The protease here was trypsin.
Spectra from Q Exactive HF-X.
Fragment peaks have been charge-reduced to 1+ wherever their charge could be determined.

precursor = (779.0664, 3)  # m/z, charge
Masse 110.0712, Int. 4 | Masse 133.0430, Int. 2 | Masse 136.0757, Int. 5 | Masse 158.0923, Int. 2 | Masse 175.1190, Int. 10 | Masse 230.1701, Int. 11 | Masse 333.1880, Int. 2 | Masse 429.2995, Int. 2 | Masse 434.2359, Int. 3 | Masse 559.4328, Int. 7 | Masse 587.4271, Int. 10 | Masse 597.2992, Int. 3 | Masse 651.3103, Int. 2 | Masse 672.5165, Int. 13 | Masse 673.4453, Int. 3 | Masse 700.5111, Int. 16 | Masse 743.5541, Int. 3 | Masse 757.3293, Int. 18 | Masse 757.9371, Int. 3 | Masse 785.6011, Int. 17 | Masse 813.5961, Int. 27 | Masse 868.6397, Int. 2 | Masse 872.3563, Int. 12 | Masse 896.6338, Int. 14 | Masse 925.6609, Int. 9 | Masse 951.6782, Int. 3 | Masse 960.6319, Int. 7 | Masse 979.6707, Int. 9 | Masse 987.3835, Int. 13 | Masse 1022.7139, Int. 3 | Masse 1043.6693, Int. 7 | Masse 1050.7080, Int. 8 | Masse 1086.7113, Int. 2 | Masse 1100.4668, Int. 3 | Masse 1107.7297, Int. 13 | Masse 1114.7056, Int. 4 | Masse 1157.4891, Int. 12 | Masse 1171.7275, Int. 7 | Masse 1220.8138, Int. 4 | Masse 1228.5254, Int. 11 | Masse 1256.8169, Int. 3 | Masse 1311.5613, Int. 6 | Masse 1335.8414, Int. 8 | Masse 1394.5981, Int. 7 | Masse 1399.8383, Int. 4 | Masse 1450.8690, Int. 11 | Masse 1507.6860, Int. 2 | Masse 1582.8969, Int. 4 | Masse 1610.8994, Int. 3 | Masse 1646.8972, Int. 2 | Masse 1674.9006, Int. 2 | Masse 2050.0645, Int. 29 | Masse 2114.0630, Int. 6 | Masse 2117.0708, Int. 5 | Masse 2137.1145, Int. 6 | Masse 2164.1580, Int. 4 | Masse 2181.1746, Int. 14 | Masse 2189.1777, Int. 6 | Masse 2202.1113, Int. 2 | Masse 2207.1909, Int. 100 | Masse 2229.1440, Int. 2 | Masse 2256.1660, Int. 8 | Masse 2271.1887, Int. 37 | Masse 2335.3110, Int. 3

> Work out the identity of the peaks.
175.1190: y1 +R
333.1880: y3 +SA
434.2359: y4 +T
597.2992: y5 +Y
757.3293: y6 +C[+57.0215]
872.3563: y7 +D
987.3835: y8 +D
1100.4668: y9 +I
1157.4891: y10 +G
1228.5254: y11 +A
587.4271: b1 +[+229.1629]-K[+229.1629]
700.5111: b2 +L
813.5961: b3 +L
960.6319: b4 +M[+15.9949]
158.0923: y1-NH3
1311.5613: y12-CH4SO
896.6338: b4-CH4SO
1043.6693: b5-CH4SO
1114.7056: b6-CH4SO
1171.7275: b7-CH4SO
1399.8383: b9-CH4SO
1674.9006: b11-CH4SO
559.4328: a1
672.5165: a2
785.6011: a3
133.0430: imm. C(cam)
136.0757: imm. Y
230.1701: whole tag

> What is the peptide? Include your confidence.
[+229.1629]-K[+229.1629]LLM[+15.9949]M[+15.9949]AGIDDC[+57.0215]YTSAR
Match probability: 99%

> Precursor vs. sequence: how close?
Computed m/z 779.0669, giving -0.6 ppm error.

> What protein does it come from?
Small ribosomal subunit protein uS5 (RPS2, P15880), residues 212 to 227.